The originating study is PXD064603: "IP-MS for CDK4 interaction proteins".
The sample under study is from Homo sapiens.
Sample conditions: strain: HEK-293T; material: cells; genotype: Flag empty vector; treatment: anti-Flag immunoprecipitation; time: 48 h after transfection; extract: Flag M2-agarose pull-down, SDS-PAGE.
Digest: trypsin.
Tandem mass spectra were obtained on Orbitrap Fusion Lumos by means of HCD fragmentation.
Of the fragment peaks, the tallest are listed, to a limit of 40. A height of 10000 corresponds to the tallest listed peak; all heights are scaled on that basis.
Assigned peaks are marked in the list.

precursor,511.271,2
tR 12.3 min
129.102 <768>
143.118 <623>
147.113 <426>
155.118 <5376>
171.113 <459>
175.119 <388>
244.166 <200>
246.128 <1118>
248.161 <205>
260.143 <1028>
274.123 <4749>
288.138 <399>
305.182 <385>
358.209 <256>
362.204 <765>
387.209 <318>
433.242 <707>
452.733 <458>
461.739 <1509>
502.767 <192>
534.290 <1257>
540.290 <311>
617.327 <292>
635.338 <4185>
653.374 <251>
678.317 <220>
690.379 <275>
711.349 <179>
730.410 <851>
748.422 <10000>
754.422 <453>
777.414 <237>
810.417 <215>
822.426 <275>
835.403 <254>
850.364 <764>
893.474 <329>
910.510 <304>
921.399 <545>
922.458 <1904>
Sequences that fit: not identified
Precursor neutral mass: 1020.527 Da